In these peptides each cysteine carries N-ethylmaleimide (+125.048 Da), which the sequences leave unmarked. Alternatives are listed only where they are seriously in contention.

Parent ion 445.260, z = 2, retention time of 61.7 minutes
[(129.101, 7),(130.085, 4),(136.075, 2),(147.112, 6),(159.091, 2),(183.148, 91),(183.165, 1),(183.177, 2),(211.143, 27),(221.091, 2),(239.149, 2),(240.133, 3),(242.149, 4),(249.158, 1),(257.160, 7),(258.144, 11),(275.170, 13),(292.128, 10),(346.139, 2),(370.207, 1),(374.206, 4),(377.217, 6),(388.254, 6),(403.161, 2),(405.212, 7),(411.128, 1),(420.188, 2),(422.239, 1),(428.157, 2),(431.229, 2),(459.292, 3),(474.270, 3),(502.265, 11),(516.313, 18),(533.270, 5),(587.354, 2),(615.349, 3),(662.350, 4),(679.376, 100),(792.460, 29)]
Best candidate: PIYGAIQK
Reliability: confident, 99%
Elemental formula: C42H68N10O11
Explained intensity: 93%
Backbone bonds with an ion: 7 of 7
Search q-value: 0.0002
Residues whose order the peaks leave open: none
Fragment assignments: 129.101 [y1-H2O] | 130.085 [y1-NH3] | 136.075 [immonium Y] | 147.112 [y1] | 183.148 [a2] | 211.143 [b2] | 221.091 [YG internal] | 242.149 [IQ internal] | 257.160 [y2-H2O] | 258.144 [y2-NH3] | 275.170 [y2] | 292.128 [YGA internal] | 370.207 [GAIQ internal] | 374.206 [b3] | 388.254 [y3] | 405.212 [IYGA internal] | 431.229 [b4] | 459.292 [y4] | 474.270 [a5] | 502.265 [b5] | 516.313 [y5] | 587.354 [a6] | 615.349 [b6] | 662.350 [y6-NH3] | 679.376 [y6] | 792.460 [y7]

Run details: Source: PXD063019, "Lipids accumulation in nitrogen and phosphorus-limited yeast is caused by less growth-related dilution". Species in the dataset: Yarrowia lipolytica and Rhodotorula toruloides. Conditions of this sample: strain: IFO0880; material: cells; method: label-free data-dependent acquisition, Orbitrap Fusion Lumos. Protease for the digest: trypsin. Peptides were fragmented with HCD.